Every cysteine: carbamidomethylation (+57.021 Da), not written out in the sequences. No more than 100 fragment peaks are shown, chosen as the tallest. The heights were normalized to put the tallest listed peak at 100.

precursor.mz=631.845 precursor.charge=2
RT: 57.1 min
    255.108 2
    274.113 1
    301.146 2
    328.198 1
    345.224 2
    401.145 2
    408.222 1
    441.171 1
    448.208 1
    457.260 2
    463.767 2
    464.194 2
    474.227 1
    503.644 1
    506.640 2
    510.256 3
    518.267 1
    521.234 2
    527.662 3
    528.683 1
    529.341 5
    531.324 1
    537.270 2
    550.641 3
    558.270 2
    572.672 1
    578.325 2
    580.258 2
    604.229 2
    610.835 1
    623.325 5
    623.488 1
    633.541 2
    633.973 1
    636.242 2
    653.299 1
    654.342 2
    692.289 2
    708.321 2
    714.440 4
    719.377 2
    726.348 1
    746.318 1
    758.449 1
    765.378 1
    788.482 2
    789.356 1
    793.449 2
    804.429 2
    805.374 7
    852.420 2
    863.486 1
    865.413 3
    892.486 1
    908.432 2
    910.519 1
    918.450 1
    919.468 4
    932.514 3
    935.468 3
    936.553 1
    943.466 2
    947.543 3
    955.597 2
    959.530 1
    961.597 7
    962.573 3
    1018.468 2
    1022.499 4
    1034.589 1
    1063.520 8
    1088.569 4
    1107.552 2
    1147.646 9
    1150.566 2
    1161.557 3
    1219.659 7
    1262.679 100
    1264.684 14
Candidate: DADRYLALIGR [secure]
PTMs: none
Formula: C55H91N17O17
Calculated monoisotopic mass: 1261.6779 Da
Share of listed intensity explained: 49%
Cleavages seen: 6 of 10
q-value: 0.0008
Residues the ladder does not order: A2-D3, R4-L6, I9-G10
Fragment assignments: precursor+ at 1262.679, y10+ at 1147.646, b7+ at 805.374, y8+ at 961.597, y5+ at 529.341, precursor-NH3++ at 623.325, b10+ at 1088.569, b5-NH3+ at 604.229, y3+ at 345.224, y7-NH3+ at 788.482, y3-NH3+ at 328.198, b8+ at 918.450, b4-NH3+ at 441.171

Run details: Digestion protease: trypsin. The data come from timsTOF Pro.